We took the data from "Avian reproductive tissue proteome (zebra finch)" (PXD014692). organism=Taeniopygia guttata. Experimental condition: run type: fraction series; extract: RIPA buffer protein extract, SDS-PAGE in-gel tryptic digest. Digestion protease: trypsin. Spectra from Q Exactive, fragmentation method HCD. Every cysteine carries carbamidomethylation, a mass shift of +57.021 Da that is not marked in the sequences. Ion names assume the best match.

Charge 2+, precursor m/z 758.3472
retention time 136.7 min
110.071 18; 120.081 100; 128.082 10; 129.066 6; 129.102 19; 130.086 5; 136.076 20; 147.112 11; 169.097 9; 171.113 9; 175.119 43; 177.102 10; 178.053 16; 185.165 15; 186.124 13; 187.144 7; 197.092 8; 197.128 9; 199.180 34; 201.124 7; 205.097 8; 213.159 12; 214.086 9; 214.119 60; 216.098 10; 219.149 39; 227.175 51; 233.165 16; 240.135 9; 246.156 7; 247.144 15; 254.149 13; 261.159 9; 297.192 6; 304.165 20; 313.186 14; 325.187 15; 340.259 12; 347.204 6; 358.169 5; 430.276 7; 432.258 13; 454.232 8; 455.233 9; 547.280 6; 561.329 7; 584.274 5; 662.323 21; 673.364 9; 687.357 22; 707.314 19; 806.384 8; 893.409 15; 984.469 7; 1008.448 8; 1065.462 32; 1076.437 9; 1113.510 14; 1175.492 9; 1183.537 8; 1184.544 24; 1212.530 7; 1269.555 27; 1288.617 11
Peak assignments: 175.12 (y1 +R), 432.26 (y4 +SLG), 547.28 (y5 +D), 707.31 (y6 +C), 806.38 (y7 +V), 893.41 (y8 +S), 1008.45 (y9 +D), 1065.46 (y10 +G), 1212.53 (y11 +F), 1269.56 (y12 +G), 247.14 (b2 +VF), 304.17 (b3 +G), 219.15 (a2), 120.08 (Imm-F)
Top candidate: VFGFGDSVCDSLGR, probability 0.99
Elemental formula: C65H98N18O22S
Calculated mass: 1514.6824 Da
Mass error: -1.7 ppm
Share of listed intensity explained: 35%
Bond coverage: 10 of 13
Protein match: Acrosin-binding protein (ACRBP, H0ZSX1)
Protein positions: 284-297
Neutral mass: 1514.680 Da
Order not shown by the fragments: V1-F2, S11-G13